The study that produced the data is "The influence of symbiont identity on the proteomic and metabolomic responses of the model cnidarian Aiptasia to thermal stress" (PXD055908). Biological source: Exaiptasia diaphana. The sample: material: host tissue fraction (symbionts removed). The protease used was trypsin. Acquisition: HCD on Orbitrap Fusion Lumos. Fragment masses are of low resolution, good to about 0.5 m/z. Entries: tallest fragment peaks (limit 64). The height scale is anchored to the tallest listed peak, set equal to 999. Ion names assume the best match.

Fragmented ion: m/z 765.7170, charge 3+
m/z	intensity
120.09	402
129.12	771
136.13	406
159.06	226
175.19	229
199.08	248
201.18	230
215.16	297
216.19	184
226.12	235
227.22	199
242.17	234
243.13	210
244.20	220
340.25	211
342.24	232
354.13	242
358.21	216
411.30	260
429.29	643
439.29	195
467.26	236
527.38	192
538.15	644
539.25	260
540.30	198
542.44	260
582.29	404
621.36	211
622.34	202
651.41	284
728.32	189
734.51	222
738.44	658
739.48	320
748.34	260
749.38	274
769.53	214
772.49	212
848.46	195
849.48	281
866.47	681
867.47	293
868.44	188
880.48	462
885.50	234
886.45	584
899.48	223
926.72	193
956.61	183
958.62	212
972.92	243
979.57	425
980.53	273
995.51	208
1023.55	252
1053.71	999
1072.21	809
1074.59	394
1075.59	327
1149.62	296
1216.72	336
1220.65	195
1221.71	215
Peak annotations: 175.19 -> y1 +R; 651.41 -> y5; 738.44 -> y6 +S; 866.47 -> y7 +Q; 979.57 -> y8 +L; 1149.62 -> y10 +GL; 1220.65 -> y11 +A; 358.21 -> b3 +ELD; 848.46 -> y7-H2O; 849.48 -> y7-NH3; 340.25 -> b3-H2O; 439.29 -> b4-H2O; 215.16 -> a2; 429.29 -> a4; 538.15 -> y4 or b10 2+; 1074.59 -> y9-H2O or y20-H2O 2+; 136.13 -> immonium Y; 739.48 -> y6 isotope; 867.47 -> y7 isotope; 980.53 -> y8 isotope
Putative peptide: ELDVTSDESVAGLLQSIYAER, secure, 99%
Elemental formula: C98H159N25O38
Calculated mass: 2294.1278 Da
Precursor mass error: +0.6 ppm
Backbone bonds with an ion: 8 of 20
Protein: Retinol dehydrogenase 8 (A0A913XFA7)
Position in protein: 65-85
Protein's organism: Exaiptasia diaphana
Order not fixed by the main ion series: E1-D3, V4-V10, G12-L13, I17-E20